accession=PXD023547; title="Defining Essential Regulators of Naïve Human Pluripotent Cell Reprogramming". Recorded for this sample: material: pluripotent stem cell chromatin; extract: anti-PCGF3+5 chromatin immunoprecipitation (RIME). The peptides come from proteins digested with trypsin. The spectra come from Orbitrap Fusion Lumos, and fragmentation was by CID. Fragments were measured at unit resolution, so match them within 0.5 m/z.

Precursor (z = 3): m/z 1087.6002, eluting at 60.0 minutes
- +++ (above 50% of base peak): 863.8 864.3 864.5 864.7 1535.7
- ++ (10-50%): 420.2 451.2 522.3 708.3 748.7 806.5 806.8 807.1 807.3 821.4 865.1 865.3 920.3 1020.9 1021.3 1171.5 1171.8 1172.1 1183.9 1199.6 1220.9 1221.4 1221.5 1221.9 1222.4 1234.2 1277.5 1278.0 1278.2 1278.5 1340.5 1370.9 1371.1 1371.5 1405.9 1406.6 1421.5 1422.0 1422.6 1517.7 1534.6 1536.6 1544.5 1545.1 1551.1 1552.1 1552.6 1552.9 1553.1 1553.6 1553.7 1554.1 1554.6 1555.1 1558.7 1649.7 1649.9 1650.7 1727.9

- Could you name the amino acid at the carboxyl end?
  Lysine (K)

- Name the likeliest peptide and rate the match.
  [+304.2071]-NGFIQSLK[+304.2071]DDPSQSTNVLGEAK[+304.2071], 0.99

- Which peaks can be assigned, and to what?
  451.2: y1; 522.3: y2; 708.3: y4; 748.7: b8++; 806.8: b9++; 821.4: y5; 863.8: b10++; 864.3: b5; 920.3: y6; 1171.5: b16++; 1199.6: y17++; 1220.9: b17++; 1277.5: b18++; 1405.9: b21++; 1422.0: y21++; 1517.7: y12-NH3; 1534.6: y12; 1649.7: y13

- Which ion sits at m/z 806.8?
  m/z 806.8 is assigned as b9++, that is, the first 9 residues (NGFIQSLKD), charge 2+.

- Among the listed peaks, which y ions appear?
  y1, y2, y4, y5, y6, y12, y13, y17 and y21.